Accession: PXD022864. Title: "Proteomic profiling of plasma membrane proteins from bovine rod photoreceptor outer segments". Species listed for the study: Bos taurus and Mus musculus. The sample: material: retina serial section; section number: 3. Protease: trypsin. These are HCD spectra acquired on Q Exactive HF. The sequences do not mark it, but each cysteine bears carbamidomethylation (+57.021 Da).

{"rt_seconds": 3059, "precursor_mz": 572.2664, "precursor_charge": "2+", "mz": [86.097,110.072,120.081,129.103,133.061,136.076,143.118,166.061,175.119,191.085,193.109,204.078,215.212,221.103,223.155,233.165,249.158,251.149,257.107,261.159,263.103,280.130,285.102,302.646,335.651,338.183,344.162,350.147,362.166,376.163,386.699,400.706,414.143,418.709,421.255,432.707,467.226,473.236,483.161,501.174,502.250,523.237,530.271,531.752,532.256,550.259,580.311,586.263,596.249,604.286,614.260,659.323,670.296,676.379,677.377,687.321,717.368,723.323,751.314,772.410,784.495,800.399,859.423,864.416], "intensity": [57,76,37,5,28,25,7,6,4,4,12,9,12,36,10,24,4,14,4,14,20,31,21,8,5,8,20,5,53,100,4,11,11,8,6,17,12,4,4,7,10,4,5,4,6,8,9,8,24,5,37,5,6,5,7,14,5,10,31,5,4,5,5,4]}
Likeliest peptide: M(+15.99)HESLHLFN
Certainty: fairly high
Could also be: n/a
Modifications: oxidation on M1
Chemical formula: C50H74N14O15S
Calculated mass: 1142.5179 Da
Precursor mass error: +0.3 ppm
Intensity explained: 71%
Bonds covered: 7 of 8
Neutral mass: 1142.518 Da
Residues the ladder does not order: M1-H2
Fragment ions: Imm-L/I at 86.097 | Imm-H at 110.072 | Imm-F at 120.081 | y(1) at 133.061 | b(2)-CH4SO at 221.103 | int LH-CO at 223.155 | int LF-CO at 233.165 | int LH at 251.149 | a(2) at 257.107 | int LF at 261.159 | y(2)-NH3 at 263.103 | y(2) at 280.130 | b(2) at 285.102 | int SLH at 338.183 | b(3)-CH4SO at 350.147 | b(6)++ at 376.163 | b(3) at 414.143 | b(7)++ at 432.707 | int HESL at 467.226 | b(4)-H2O at 483.161 | b(4) at 501.174 | y(4) at 530.271 | b(5)-CH4SO at 550.259 | a(5) at 586.263 | b(5)-H2O at 596.249 | b(5) at 614.260 | b(6)-CH4SO at 687.321 | a(6) at 723.323 | b(6) at 751.314 | b(7)-CH4SO at 800.399 | y(7) at 859.423 | b(7) at 864.416